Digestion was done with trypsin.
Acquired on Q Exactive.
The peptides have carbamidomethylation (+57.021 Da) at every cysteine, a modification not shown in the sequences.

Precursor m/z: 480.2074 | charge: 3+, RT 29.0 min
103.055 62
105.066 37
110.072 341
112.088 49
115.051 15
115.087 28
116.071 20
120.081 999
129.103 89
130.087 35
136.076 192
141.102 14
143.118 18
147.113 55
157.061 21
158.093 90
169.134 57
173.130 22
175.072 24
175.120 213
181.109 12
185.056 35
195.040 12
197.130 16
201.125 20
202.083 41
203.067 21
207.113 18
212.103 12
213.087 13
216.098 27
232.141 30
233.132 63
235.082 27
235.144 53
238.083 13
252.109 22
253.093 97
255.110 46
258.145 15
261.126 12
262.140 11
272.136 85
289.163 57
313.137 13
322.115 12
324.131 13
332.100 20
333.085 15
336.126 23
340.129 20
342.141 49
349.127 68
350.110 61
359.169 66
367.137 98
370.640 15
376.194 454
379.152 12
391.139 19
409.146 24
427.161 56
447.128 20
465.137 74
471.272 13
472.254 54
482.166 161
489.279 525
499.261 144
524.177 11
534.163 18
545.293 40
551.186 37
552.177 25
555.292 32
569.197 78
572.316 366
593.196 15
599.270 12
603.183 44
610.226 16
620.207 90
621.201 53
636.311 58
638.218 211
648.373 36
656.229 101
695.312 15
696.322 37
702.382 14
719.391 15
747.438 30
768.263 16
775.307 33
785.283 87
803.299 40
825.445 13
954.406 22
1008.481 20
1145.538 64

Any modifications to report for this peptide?
Yes, this peptide carries oxidation on M8.

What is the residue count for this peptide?
Length: 12 residues.

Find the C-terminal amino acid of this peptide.
Arginine, R.

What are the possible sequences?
{"DNHDSSFM(+15.99)LSNR": "high, 98%"}

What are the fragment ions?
{"110.072": "imm H", "112.088": "imm R-NH3", "120.081": "imm F", "157.061": "SS-H2O internal", "158.093": "y1-NH3", "173.130": "LS-CO internal", "175.072": "SS internal", "175.120": "y1", "185.056": "DS-H2O internal", "201.125": "LS internal", "202.083": "a2", "203.067": "DS internal", "233.132": "M(+15.99)L-CO internal", "252.109": "NH internal", "253.093": "HD internal", "261.126": "M(+15.99)L internal", "272.136": "y2-NH3", "289.163": "y2", "322.115": "HDS-H2O internal", "340.129": "HDS internal", "349.127": "b3-H2O", "350.110": "b3-NH3", "359.169": "y3-NH3", "367.137": "b3", "376.194": "y3", "427.161": "HDSS internal", "465.137": "b4-NH3", "471.272": "y4-H2O", "472.254": "y4-NH3", "482.166": "b4", "489.279": "y4", "551.186": "b5-H2O", "569.197": "b5", "572.316": "y5-CH4SO", "636.311": "y5", "638.218": "b6-H2O", "656.229": "b6", "775.307": "a7", "785.283": "b7-H2O", "803.299": "b7", "1008.481": "y9-CH4SO", "1145.538": "y10-CH4SO"}

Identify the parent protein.
Malate dehydrogenase (Oxaloacetate-decarboxylating) (HMPREF9195_00503, A0AA87NTG2, Treponema medium), residues 78 to 89.

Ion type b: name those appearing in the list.
b3, b4, b5, b6 and b7.

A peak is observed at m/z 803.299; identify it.
Peak at m/z 803.299, assigned b7: the first 7 residues (DNHDSSF), charge 1+.